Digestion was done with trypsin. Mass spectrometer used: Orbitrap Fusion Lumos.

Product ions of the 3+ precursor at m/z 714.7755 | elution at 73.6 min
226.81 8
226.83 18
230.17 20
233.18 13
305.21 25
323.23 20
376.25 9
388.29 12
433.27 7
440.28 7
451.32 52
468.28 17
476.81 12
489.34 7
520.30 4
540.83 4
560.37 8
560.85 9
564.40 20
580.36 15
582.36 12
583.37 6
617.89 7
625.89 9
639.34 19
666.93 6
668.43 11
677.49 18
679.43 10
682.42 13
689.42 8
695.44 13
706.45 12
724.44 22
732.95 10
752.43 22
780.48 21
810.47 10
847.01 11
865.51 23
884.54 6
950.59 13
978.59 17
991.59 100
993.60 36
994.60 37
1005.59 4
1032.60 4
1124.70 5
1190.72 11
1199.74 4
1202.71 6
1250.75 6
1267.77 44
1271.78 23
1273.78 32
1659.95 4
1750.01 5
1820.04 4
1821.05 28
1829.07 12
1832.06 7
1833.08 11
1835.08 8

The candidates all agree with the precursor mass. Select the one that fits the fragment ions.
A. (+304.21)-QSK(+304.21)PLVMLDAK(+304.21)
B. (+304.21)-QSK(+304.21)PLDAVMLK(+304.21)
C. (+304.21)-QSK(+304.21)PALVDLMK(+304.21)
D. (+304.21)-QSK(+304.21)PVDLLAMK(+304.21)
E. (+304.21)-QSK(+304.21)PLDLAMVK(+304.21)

(+304.21)-QSK(+304.21)PALVDLMK(+304.21), listed as C.

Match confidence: confident, 99%
Fragment ions: 451.32 [y1], 305.21 [intact tag], 724.44 [b8^2], 695.44 [y3], 476.81 [b3^2], 582.36 [y2], 1190.72 [y8], 847.01 [y10-NH3^2], 810.47 [y4], 560.85 [b5^2], 433.27 [b1], 666.93 [b7^2], 1005.59 [y6-NH3], 520.30 [b2]
Probable co-eluting peptide: (+304.21)-YGNILLK(+304.21) [z=2] - 564.40 [y2], 639.34 [b3], 677.49 [y3], 752.43 [b4], 865.51 [b5], 978.59 [b6]